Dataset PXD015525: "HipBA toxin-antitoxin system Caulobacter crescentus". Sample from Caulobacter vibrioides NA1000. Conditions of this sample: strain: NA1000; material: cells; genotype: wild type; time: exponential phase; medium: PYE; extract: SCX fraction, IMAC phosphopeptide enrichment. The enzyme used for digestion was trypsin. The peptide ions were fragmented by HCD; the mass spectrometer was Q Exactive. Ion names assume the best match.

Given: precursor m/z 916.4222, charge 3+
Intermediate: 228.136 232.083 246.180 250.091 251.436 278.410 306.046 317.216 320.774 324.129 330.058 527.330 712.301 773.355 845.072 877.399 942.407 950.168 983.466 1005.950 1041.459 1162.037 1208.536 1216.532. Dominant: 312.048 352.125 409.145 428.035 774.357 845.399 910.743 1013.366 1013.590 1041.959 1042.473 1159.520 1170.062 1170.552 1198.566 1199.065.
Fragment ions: 246.18 y2; 317.22 y3; 1170.06 y22^2; 1198.57 y23^2; 845.07 y24^3; 352.13 b3; 409.15 b4; 877.40 b17^2; 1005.95 b19^2; 1041.46 b20^2; 324.13 a3; 910.74 precursor-NH3^3; 845.40 y24^3 isotope; 1041.96 b20^2 isotope; 1199.07 y23^2 isotope
Match: (fo)-ADHGPSANGMAFRVENAEQAYADAVK
Confidence in the match: outside chance
Alternative assignments: none close